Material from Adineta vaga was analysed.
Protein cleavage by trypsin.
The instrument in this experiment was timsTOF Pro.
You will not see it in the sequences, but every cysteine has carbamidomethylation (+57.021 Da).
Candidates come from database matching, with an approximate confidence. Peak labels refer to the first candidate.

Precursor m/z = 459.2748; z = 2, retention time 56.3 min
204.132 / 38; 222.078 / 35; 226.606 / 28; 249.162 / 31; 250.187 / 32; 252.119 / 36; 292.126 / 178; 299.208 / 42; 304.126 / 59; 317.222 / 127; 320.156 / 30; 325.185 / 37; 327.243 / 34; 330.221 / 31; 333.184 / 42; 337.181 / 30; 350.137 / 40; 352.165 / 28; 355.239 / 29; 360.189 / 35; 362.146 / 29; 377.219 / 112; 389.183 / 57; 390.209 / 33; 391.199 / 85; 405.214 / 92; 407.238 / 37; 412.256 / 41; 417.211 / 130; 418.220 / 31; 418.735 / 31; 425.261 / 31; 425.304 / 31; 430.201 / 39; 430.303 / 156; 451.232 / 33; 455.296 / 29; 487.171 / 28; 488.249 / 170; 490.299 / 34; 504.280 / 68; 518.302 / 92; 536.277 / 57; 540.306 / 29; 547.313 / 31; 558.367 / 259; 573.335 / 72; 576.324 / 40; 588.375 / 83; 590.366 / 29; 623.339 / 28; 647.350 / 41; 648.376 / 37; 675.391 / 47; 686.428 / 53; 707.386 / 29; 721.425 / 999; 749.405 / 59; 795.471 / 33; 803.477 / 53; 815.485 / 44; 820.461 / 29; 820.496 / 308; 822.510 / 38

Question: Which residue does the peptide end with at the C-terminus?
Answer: The residue is lysine (K).

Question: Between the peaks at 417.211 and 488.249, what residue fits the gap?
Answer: The difference is 71.038, which corresponds to alanine (A), residue mass 71.037.

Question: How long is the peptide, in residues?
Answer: Peptide length = 9 residues.

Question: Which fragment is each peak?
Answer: y2+ +GK (204.132); y3+ +L (317.222); y4+ +L (430.303); y6+ +GA (558.367); y7+ +Y (721.425); y8+ +V (820.496); b3+ +PVY (360.189); b4+ +G (417.211); b5+ +A (488.249); y3-H2O+ (299.208); y8-NH3+ (803.477); int(VYGA) (391.199); int(YGAL) (405.214)

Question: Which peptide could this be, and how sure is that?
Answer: {"PVYGALLGK": "99%"}